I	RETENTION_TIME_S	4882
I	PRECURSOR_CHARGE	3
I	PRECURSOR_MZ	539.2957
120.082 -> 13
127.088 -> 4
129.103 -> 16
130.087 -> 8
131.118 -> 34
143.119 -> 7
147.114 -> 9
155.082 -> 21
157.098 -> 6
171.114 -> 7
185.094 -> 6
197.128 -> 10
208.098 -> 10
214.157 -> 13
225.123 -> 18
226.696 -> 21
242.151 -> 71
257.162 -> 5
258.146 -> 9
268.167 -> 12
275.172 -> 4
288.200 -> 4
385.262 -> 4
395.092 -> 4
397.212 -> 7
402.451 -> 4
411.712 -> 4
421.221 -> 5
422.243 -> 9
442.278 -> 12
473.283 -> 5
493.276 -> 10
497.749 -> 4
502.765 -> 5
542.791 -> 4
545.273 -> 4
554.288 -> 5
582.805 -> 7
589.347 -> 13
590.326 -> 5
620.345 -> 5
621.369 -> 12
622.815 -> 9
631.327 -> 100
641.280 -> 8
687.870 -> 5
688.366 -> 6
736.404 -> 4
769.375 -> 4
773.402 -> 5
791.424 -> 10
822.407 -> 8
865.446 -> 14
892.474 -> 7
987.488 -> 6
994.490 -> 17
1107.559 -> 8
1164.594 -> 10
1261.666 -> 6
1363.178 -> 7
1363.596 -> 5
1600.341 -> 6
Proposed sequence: LQLPGLEEDKAFQK - 99%
Precursor mass error: +2.2 ppm | Explained intensity: 69% | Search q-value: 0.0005 | From protein: Signal recognition particle subunit SRP68 (SRP68, Q9UHB9) | Precursor neutral mass: 1614.865 Da | Termini: one end was not made by the enzyme | Order not shown by the fragments: L1-Q2
Annotated peaks:
y1 147.114
y2 275.172
y3 422.243
y4 493.276
y5 621.369
y6 736.404
y7 865.446
y8 994.490
y8 2+ 497.749
y9 1107.559
y9 2+ 554.288
y10 1164.594
y10 2+ 582.805
y11 1261.666
y11 2+ 631.327
y11 3+ 421.221
y12 2+ 687.870
b2 242.151
y1-H2O 129.103
y1-NH3 130.087
y2-H2O 257.162
y2-NH3 258.146
y9-H2O 2+ 545.273
y11-NH3 2+ 622.815
b2-NH3 225.123
a2 214.157
internal PG-CO 127.088
internal GL-CO 143.119
internal PG 155.082
internal GL 171.114
internal LPG 268.167
internal PGLE 397.212
internal PGLEED 641.280
imm. F 120.082
y12 2+ M+1 688.366

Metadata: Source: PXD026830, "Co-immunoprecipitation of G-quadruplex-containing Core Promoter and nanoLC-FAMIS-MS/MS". Sample from Homo sapiens. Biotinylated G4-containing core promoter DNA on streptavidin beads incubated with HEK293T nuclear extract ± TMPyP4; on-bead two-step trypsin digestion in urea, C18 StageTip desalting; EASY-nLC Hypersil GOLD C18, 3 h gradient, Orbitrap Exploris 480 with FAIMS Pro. Conditions of this sample: strain: HEK293T; material: nuclear extract; extract: pull-down with biotinylated G4-containing core promoter DNA; treatment: TMPyP4; dose: 20 µM. The digest was prepared with trypsin. Spectra were acquired by HCD fragmentation; the instrument was Orbitrap Exploris 480.